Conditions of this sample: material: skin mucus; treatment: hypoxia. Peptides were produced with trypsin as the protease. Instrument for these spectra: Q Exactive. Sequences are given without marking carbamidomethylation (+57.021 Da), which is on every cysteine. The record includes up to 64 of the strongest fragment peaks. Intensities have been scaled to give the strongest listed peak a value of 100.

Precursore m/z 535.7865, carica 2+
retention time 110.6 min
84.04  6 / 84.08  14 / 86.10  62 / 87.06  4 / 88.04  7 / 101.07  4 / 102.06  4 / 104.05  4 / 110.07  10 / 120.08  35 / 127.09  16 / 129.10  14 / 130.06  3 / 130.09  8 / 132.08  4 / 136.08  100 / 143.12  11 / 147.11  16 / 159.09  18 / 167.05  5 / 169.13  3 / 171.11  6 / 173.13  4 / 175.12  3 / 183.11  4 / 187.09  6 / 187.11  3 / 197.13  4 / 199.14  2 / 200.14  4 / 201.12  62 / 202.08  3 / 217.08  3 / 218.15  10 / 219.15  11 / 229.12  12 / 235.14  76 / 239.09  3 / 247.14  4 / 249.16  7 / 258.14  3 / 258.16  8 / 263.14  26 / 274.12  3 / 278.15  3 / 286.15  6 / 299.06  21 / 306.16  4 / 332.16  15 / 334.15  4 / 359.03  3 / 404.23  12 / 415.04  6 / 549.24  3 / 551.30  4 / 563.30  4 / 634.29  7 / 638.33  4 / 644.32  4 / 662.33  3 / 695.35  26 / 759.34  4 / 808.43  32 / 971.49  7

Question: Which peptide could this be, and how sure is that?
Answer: VYLGSFWAK, high, 99%

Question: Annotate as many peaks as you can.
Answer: 84.08: Imm-K-NH3 | 86.10: Imm-L/I | 120.08: Imm-F | 129.10: y1-H2O | 130.09: y1-NH3 | 136.08: Imm-Y | 143.12: LG-CO internal | 147.11: y1 | 159.09: Imm-W | 171.11: LG internal | 200.14: y2-H2O | 201.12: y2-NH3 | 218.15: y2 | 235.14: a2 | 258.14: LGS internal | 263.14: b2 | 306.16: FW-CO internal | 334.15: FW internal | 404.23: y3 | 551.30: y4 | 638.33: y5 | 695.35: y6 | 808.43: y7 | 971.49: y8

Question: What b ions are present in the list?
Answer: b2.

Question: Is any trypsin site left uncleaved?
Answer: No, none.

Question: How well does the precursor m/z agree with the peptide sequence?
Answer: theoretical_mz=535.7871; error=-1.1 ppm.

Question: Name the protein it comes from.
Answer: EH-domain containing 4 (ehd4, A0A671V8X3), residues 253 to 261.